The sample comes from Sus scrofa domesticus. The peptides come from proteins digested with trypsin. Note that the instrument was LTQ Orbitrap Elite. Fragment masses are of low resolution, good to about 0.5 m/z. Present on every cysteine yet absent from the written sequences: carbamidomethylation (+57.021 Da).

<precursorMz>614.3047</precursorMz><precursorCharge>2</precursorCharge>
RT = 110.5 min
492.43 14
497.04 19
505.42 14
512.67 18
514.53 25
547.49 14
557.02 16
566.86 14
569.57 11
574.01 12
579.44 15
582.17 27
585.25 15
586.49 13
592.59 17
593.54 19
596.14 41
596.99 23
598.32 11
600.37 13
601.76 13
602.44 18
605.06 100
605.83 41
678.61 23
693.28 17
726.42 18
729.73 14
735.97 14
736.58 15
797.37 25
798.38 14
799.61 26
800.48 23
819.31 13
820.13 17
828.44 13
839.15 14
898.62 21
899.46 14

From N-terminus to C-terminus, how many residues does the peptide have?
The peptide is 11 residues long.

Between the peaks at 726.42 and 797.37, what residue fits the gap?
The match is alanine (A): gap 70.95, residue mass 71.04.

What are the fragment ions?
492.43 y4; 514.53 y9^2; 579.44 y5; 605.06 precursor-18^2; 726.42 y6; 797.37 y7; 798.38 y7 13C; 898.62 y8; 899.46 y8 13C

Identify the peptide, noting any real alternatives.
SLETAM[+15.9949]SFVAR, very strong

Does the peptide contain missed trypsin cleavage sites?
No missed cleavages.

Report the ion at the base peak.
The ion precursor-18^2 accounts for m/z 605.06: the whole peptide after loss of water.

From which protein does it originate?
Collagen alpha-3(VI) chain (COL6A3, A0A8D0XST9), residues 2485 to 2495; it is shared, with other genes numbering 50.

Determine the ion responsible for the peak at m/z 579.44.
For m/z 579.44, the assignment is y5: the last 5 residues (SFVAR), charge 1+.